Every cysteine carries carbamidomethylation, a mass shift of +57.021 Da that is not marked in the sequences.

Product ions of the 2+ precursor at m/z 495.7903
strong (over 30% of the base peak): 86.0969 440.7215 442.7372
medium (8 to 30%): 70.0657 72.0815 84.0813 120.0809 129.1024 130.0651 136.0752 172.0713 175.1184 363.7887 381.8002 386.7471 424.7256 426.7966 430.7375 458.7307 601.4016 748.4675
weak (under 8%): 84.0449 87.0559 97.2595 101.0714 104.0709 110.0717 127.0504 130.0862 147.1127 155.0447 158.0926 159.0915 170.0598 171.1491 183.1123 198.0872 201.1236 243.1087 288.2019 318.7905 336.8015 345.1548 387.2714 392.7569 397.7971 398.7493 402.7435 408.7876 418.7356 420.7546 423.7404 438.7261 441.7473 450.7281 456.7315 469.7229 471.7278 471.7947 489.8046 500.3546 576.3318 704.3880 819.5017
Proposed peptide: GNAFTLVLR (prob. 99%)
Modified residues: none | Theoretical neutral mass: 989.5658 Da | Precursor error: +0.2 ppm
Assignments: 175.12 -> y1, 288.20 -> y2, 387.27 -> y3, 500.35 -> y4, 601.40 -> y5, 748.47 -> y6, 819.50 -> y7, 172.07 -> b2, 243.11 -> b3, 158.09 -> y1-NH3, 155.04 -> b2-NH3, 72.08 -> immonium V, 86.10 -> immonium L/I, 87.06 -> immonium N, 120.08 -> immonium F

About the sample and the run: Protein digestion was performed with trypsin. Ions fragmented via HCD.